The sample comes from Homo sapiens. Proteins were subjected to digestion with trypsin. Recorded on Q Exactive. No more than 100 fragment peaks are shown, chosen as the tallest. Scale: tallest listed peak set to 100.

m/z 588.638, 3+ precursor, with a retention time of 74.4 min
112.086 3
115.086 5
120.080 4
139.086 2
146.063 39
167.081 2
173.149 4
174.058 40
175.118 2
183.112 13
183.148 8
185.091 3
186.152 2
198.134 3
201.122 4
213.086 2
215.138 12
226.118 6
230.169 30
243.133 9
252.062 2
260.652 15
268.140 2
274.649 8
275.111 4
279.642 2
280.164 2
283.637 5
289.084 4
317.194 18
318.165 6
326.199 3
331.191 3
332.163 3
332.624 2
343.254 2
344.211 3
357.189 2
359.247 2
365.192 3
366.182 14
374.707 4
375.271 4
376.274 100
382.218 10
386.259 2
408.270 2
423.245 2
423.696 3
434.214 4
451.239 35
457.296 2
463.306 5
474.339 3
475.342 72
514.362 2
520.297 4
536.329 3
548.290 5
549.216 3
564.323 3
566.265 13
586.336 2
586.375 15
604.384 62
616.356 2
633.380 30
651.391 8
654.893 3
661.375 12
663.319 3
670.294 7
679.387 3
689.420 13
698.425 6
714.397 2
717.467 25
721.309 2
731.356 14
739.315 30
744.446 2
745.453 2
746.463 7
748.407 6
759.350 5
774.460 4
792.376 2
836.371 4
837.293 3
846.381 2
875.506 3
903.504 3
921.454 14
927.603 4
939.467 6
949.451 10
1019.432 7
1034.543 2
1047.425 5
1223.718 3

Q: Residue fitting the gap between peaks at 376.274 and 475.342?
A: Gap: 99.068 | Match: valine (V) | Residue mass: 99.068

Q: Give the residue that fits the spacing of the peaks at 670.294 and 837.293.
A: For a gap of 166.999, the match is serine (S) with phosphorylation, with residue mass 166.998.

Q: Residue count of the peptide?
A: Length: 12 residues.

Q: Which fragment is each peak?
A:
376.274: y1
475.342: y2
604.384: y3
717.467: y4
927.603: y6
174.058: b1
289.084: b2
670.294: b5
837.293: b6
1047.425: b8
359.247: y1-NH3
586.375: y3-H2O
689.420: y10-H3PO4++
739.315: b6-H3PO4
836.371: b7-H3PO4
949.451: b8-H3PO4
146.063: a1
1019.432: a8
185.091: DP-CO internal
213.086: DP internal
215.138: LE-CO internal
226.118: PQ internal
243.133: LE internal
382.218: PQR internal
549.216: PQRS(ph) internal
759.350: PQRS(ph)PL internal
112.086: imm(R-NH3)
230.169: intact tag

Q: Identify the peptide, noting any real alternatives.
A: (ac)-MDPQRS(ph)PLLEVK(tmt)
Posterior probability: 99%
Close rivals: none

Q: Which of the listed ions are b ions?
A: b1, b2, b5, b6 and b8.